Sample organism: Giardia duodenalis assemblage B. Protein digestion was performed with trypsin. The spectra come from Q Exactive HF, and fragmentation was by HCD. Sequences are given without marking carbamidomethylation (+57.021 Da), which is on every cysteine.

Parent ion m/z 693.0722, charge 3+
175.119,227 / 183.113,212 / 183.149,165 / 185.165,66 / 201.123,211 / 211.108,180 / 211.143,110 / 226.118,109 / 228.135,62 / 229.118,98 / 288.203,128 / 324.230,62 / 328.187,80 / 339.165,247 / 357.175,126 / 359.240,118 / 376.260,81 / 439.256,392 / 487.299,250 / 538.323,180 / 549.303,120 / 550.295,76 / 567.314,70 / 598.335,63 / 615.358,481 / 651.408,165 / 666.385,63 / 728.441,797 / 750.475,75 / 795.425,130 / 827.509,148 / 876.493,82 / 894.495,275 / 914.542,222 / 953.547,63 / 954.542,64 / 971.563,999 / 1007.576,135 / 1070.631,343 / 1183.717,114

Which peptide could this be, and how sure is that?
EVQPILDVLVGSVLQQALR (prob. 99%)

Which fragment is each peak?
  971.563 y9
  728.441 y6
  615.358 y5
  439.256 int PILD
  1070.631 y10
  894.495 b8
  487.299 y4
  339.165 b3-H2O
  175.119 y1
  914.542 y8
  201.123 a2
  211.108 b2-H2O
  538.323 int PILDV
  183.149 int PI-CO
  651.408 int PILDVL
  827.509 y7
  1007.576 b9
  795.425 b7
  288.203 y2
  357.175 b3
  549.303 b5-H2O
  359.240 y3
  1183.717 y11
  211.143 int PI
  226.118 int QP
  229.118 b2
  328.187 int LDV
  567.314 b5
  954.542 y9-NH3
  598.335 y5-NH3
  953.547 y9-H2O
  324.230 int PIL
  228.135 int VQ

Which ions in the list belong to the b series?
b2, b3, b5, b7, b8 and b9.

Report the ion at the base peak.
The ion at m/z 971.563 is y9, corresponding to the last 9 residues (GSVLQQALR), charge 1+.

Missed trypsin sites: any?
No site was missed.

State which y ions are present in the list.
y1, y2, y3, y4, y5, y6, y7, y8, y9, y10 and y11.